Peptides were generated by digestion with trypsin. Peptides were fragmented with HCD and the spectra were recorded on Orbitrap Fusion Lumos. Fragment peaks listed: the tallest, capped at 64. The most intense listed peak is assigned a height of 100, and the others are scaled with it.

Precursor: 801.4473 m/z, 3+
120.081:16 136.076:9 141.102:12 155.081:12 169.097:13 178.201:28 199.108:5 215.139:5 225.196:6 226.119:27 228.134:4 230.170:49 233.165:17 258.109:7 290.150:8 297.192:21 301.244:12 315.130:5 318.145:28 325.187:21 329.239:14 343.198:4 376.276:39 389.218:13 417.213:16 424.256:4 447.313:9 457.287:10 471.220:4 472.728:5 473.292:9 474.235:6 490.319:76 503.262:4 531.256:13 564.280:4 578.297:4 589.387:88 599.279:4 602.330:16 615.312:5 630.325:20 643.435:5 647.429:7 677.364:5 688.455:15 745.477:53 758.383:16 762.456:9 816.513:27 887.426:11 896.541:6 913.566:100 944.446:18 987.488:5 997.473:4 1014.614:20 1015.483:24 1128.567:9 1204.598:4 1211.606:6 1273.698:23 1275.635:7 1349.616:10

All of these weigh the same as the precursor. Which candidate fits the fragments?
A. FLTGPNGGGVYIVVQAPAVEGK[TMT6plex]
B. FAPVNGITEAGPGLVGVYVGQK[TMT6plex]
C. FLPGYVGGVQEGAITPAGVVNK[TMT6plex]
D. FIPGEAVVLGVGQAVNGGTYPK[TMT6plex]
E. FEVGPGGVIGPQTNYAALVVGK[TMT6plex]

Which one? C, FLPGYVGGVQEGAITPAGVVNK[TMT6plex]. Matched b and y ions by option: 2 for A, 2 for B, 13 for C, 2 for D and 1 for E.

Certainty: almost certain, 99%
Ion assignments: 120.08 = imm(F), 136.08 = imm(Y), 141.10 = internal PA-CO, 155.08 = internal PG, 169.10 = internal PA, 199.11 = internal TP, 215.14 = internal IT, 226.12 = internal PAG, 228.13 = internal VQ, 230.17 = tag ion, 233.17 = a2, 258.11 = internal QE, 315.13 = internal QEG, 318.15 = internal PGY, 325.19 = internal PAGV, 343.20 = internal GAIT, 376.28 = y1, 417.21 = internal PGYV, 424.26 = internal PAGVV, 457.29 = y7²⁺, 473.29 = y2-NH3, 474.24 = internal PGYVG, 490.32 = y2, 531.26 = internal PGYVGG, 578.30 = b5, 589.39 = y3, 677.36 = b6, 688.46 = y4, 745.48 = y5, 816.51 = y6, 896.54 = y7-NH3, 913.57 = y7, 1014.61 = y8, 1204.60 = b12, 1275.64 = b13